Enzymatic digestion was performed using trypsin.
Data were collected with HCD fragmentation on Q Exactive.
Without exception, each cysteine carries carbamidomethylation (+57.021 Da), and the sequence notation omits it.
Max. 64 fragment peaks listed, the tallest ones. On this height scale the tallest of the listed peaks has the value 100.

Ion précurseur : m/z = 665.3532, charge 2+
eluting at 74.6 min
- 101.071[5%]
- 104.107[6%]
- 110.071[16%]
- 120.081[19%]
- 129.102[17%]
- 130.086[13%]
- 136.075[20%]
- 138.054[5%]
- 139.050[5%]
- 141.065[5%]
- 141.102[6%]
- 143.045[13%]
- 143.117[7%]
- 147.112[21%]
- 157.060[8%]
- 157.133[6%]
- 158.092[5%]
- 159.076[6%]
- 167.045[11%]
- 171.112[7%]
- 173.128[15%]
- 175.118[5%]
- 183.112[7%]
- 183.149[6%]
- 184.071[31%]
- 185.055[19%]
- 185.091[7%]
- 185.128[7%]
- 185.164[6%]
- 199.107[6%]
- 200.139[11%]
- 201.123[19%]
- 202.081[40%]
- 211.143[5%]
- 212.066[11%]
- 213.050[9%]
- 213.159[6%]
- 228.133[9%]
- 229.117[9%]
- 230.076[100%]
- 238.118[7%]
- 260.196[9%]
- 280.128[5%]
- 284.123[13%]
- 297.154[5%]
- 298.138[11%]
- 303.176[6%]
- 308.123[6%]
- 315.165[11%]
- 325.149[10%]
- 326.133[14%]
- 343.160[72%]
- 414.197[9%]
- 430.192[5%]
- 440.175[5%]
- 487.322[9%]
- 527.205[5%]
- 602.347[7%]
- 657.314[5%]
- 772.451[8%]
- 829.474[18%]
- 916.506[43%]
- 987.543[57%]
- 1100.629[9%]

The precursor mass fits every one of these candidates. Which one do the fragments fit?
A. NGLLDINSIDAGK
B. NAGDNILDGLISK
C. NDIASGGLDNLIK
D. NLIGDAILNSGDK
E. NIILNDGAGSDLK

Option C.

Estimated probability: 0.99
Annotation:
ion	m/z
b2	230.076
b3	343.160
y10	987.543
y9	916.506
a2	202.081
y1	147.112
int. DI-28	201.123
y8	829.474
y1-18	129.102
b3-17	326.133
y1-17	130.086
b2-18	212.066
int. NL-28	200.139
a3	315.165
b3-18	325.149
b4	414.197
y4	487.322
y11	1100.629
int. NL	228.133
y2	260.196
b2-17	213.050
int. DI	229.117
y7	772.451
y5	602.347
int. IA	185.128
int. GL	171.112
int. GL-28	143.117
int. AS	159.076
int. IA-28	157.133
int. AS-18	141.065